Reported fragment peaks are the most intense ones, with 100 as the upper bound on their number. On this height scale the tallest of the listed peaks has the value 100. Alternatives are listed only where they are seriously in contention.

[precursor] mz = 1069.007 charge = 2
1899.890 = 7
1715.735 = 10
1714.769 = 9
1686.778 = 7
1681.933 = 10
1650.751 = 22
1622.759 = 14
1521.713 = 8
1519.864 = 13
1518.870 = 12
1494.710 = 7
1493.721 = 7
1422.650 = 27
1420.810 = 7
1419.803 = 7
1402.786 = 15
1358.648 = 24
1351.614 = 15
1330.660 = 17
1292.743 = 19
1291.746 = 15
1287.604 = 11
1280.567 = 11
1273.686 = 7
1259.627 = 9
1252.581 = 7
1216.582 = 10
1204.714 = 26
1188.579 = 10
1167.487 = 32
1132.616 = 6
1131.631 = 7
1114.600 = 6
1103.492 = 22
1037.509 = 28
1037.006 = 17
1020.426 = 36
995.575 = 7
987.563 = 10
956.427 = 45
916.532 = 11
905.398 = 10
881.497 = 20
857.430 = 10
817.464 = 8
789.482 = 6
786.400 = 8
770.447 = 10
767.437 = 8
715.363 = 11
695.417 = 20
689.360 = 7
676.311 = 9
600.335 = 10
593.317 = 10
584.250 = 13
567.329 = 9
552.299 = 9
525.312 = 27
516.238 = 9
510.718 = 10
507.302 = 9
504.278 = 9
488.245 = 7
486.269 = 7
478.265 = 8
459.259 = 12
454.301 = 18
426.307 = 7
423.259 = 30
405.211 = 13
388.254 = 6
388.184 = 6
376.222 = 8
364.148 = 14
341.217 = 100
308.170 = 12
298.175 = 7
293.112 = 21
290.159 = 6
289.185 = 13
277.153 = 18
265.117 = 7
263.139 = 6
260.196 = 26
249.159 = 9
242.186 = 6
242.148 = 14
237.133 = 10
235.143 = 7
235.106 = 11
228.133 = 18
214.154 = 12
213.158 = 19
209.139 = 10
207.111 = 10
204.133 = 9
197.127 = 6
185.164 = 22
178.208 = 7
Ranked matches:
  TREEM(ox)LEDFIAAYEYLK	0.99
Formula: C96H145N21O32S
Bond coverage: 10 of 16
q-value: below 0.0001
Residues whose order the peaks leave open: T1-E4, M5-E7, L16-K17
Matched peaks: 242.19: y2-H2O, 260.20: y2, 364.15: internal AYE, 423.26: y3, 488.25: a4, 510.72: b8++, 516.24: b4, 552.30: y4, 584.25: b9++, 676.31: b11++, 715.36: y5, 786.40: y6, 857.43: y7, 905.40: b7, 956.43: b8-CH4SO, 1020.43: b8, 1037.01: precursor-CH4SO++, 1037.51: precursor-CH4SO++ isotope, 1103.49: b9-CH4SO, 1167.49: b9, 1216.58: b10-CH4SO, 1252.58: a10, 1280.57: b10, 1351.61: b11, 1358.65: b12-CH4SO, 1422.65: b12, 1521.71: b13-CH4SO, 1650.75: b14-CH4SO, 1714.77: b14

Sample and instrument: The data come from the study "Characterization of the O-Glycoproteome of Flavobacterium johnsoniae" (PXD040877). Organism(s): Flavobacterium johnsoniae UW101. Sample conditions: strain: UW101; material: soluble fraction; extract: SDS-PAGE gel bands, trypsin digest. The proteins were cleaved with trypsin. Mass spectrometer: Orbitrap Fusion Lumos.